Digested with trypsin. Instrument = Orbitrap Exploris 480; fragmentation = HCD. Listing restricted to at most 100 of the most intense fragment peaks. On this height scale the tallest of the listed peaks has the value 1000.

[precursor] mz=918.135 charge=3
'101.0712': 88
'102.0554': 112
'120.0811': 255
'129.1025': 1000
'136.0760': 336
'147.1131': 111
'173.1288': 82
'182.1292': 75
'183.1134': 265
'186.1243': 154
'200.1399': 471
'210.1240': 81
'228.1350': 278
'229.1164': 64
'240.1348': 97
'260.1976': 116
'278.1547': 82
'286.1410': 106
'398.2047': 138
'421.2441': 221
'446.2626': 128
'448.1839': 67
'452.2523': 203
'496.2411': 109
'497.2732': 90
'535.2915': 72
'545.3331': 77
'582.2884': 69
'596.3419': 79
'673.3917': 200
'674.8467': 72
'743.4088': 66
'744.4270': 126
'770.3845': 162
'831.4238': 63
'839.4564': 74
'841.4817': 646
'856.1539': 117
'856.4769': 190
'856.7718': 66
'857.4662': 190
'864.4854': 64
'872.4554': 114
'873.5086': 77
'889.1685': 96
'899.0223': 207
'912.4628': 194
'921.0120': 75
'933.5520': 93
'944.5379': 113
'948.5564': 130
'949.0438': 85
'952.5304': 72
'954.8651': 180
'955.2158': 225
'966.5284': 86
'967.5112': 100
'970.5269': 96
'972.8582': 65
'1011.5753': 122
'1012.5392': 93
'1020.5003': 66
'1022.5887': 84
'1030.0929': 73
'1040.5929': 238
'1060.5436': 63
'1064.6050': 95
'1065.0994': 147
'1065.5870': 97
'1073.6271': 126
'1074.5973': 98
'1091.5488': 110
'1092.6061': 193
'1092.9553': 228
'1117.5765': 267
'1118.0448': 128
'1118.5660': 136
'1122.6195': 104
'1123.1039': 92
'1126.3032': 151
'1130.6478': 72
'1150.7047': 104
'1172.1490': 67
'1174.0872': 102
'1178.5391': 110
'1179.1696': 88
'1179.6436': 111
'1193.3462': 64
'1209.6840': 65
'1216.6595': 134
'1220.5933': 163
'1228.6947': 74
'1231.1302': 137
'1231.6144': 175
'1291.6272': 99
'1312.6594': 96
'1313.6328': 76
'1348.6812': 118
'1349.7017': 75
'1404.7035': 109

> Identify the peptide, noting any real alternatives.
KYNLNADTEELIKEAENIEEKMK (confident, 99%)

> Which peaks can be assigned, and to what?
  129.1025 y1-H2O
  136.0760 imm(Y)
  912.4628 p-NH3^3+
  1220.5933 y10
  1231.1302 y21^2+
  1348.6812 y11
  102.0554 imm(E)
  147.1131 y1
  1178.5391 b10
  1091.5488 y9
  1404.7035 b12
  1174.0872 b20^2+
  967.5112 y16^2+
  1291.6272 b11
  1312.6594 y22^2+
  278.1547 y2
  674.8467 y11^2+
  535.2915 y4
  1020.5003 y8
  1060.5436 y18^2+
  831.4238 b14^2+

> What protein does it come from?
Conserved hypothetical archaeal protein (MMP0914, Q6LYS4, Methanococcus maripaludis), residues 192 to 214.

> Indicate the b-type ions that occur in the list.
b10, b11, b12, b14 and b20.